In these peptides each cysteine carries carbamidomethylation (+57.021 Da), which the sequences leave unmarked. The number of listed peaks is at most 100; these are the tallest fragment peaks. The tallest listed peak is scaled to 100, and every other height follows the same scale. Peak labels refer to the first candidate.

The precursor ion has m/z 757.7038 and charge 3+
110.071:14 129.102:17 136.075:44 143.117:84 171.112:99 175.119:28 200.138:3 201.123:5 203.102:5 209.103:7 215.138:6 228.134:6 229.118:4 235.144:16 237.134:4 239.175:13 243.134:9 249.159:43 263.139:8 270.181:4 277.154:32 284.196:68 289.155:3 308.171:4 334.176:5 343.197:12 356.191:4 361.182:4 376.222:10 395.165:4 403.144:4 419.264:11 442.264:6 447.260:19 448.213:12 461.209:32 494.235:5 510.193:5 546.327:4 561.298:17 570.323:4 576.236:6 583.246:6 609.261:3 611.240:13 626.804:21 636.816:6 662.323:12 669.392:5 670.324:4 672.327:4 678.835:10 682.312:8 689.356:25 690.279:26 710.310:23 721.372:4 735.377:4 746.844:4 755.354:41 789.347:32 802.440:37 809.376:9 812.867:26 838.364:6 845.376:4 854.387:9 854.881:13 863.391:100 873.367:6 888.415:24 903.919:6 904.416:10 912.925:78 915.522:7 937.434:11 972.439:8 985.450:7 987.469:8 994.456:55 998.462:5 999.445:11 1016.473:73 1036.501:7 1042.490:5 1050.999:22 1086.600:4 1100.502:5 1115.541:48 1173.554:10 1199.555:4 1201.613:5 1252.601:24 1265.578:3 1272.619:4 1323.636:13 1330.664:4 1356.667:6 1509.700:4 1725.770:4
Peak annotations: [(175.119, "y1+ +R"), (461.209, "y4+ +NGD"), (576.236, "y5+ +D"), (690.279, "y6+ +N"), (789.347, "y7+ +V"), (888.415, "y8+ +V"), (1016.473, "y9+ +Q"), (1115.541, "y10+ +V"), (1252.601, "y11+ +H"), (626.804, "y11++"), (1323.636, "y12+ +A"), (662.323, "y12++"), (1509.700, "y14+ +GE"), (755.354, "y14++"), (812.867, "y15++ +D"), (1725.770, "y16+ +T"), (863.391, "y16++"), (912.925, "y17++ +V"), (994.456, "y18++ +Y"), (1050.999, "y19++ +L"), (171.112, "b2+ +AV"), (284.196, "b3+ +L"), (447.260, "b4+ +Y"), (546.327, "b5+ +V"), (998.462, "y9-H2O+"), (999.445, "y9-NH3+"), (746.844, "y14-NH3++"), (854.387, "y16-H2O++"), (854.881, "y16-NH3++"), (903.919, "y17-H2O++"), (904.416, "y17-NH3++"), (985.450, "y18-H2O++"), (1042.490, "y19-NH3++"), (143.117, "a2+"), (419.264, "a4+"), (200.138, "internal-VQ-CO"), (201.123, "internal-VT"), (209.103, "internal-AH"), (228.134, "internal-VQ"), (235.144, "internal-YV-CO"), (237.134, "internal-HV"), (249.159, "internal-LY-CO"), (263.139, "internal-YV"), (277.154, "internal-LY"), (308.171, "internal-AHV"), (376.222, "internal-VLY"), (395.165, "internal-GEAH"), (403.144, "internal-TDGE"), (110.071, "imm. H"), (136.075, "imm. Y")]
Best match: AVLYVTDGEAHVQVVNDNGDR
Estimated confidence: 99%
Not ruled out: none found
Chemical formula: C96H151N29O35
Explained intensity: 76%
Precursor neutral mass: 2270.090 Da
Cleavage: one end was not made by the enzyme

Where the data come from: Protease for the digest: trypsin. Run on Orbitrap Exploris 480, fragmented with HCD.